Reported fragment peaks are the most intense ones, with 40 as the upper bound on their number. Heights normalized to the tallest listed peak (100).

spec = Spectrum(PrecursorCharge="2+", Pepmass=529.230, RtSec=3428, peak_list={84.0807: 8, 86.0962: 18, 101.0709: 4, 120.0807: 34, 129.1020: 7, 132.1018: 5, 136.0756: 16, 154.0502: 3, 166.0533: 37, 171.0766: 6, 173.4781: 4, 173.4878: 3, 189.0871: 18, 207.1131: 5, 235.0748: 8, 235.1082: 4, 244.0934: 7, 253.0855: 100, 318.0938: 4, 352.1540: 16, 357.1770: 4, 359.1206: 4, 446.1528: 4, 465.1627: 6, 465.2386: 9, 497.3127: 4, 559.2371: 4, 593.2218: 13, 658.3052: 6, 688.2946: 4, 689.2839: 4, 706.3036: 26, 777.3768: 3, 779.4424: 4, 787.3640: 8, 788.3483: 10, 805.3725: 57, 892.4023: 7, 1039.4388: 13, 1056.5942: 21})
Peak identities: y1 +M[Oxidation] 166.0533, y2 +S 253.0855, y3 +V 352.1540, y4 +L 465.2386, b2 +FS 235.1082, b4 +DD 465.1627, b5 +Q 593.2218, b6 +L 706.3036, b7 +V 805.3725, b8 +S 892.4023, y2-CH4SO 189.0871, y2-H2O 235.0748, b6-H2O 688.2946, b6-NH3 689.2839, b7-H2O 787.3640, b7-NH3 788.3483, a2 207.1131, a7 777.3768, internal DQ 244.0934, internal SDD 318.0938, internal DQL 357.1770, internal DDQ 359.1206, internal SDDQ 446.1528, immonium L/I 86.0962, immonium Q 101.0709, immonium F 120.0807
Possible peptides:
1. FSDDQLVSM[Oxidation]	99%
Explained intensity: 80%
Cleavages seen: 6 of 8
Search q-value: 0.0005
Precursor neutral mass: 1056.445 Da
Residues the ladder does not order: F1-S2

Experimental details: Sample source (organism): Homo sapiens. Conditions of this sample: run type: fraction series; strain: SK-N-MC expressing HLA-A*02:01; material: cells; health: Ewing sarcoma; treatment: untreated; extract: HLA class I peptides (bb7.2 immunoprecipitation); fraction: 1. The samples were not digested with a protease. The spectra were recorded on Orbitrap Fusion.